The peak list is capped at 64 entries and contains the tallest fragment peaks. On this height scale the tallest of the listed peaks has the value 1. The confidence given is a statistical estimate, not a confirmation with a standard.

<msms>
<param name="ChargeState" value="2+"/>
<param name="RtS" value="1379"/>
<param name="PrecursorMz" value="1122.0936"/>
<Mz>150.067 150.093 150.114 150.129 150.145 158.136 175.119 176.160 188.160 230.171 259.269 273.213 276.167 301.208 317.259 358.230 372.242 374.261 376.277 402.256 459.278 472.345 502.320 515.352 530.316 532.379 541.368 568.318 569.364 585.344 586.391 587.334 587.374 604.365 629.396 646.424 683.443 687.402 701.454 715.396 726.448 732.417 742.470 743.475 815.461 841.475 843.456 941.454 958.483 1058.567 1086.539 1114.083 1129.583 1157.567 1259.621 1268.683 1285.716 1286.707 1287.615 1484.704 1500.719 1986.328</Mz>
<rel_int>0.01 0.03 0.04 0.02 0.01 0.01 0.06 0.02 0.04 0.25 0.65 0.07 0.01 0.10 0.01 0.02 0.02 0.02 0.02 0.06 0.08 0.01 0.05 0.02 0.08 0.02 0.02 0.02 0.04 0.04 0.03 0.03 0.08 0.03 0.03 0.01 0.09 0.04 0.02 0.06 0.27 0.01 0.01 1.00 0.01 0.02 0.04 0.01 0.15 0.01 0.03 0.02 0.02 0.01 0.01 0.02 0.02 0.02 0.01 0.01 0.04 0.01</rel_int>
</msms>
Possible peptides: {"(tmt)-ATGAGQQDQAEVDPNK(tmt)R": "very strong"}
Chemical formula: C87[13C]8H157N27[15N]2O33; Monoisotopic mass: 2242.1708 Da; Precursor error: +0.8 ppm; Explained intensity: 65%; Cleavages seen: 13 of 16; Protein: Dihydrolipoyllysine-residue acetyltransferase component of pyruvate dehydrogenase complex (pdhC, P21883); Protein positions: 123-139; Organism: Bacillus subtilis; Neutral mass: 2242.173 Da; Stretches of unproven order: A10-D13
Annotated peaks: y1 at 175.12, y2 at 532.38, y3 at 646.42, y4 at 743.48, y9 at 1285.72, b1 at 301.21, b2 at 402.26, b3 at 459.28, b4 at 530.32, b5 at 587.33, b6 at 715.40, b7 at 843.46, b8 at 958.48, b9 at 1086.54, b13 at 1500.72, y2-17 at 515.35, y3-17 at 629.40, y4-17 at 726.45, y5-17 at 841.48, y9-17 at 1268.68, b8-17 at 941.45, a1 at 273.21, a2 at 374.26, a4 at 502.32, a6 at 687.40, a7 at 815.46, PNK(tmt) internal at 569.36, cleaved tag at 230.17

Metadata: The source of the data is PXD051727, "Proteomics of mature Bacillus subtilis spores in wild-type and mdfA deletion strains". The origin of the sample is Bacillus subtilis PY79. The sample: strain: PY79; material: mature spores; extract: high pH reversed-phase peptide fraction; fraction: 1. Cleaved with trypsin. The peptides were measured on Orbitrap Fusion.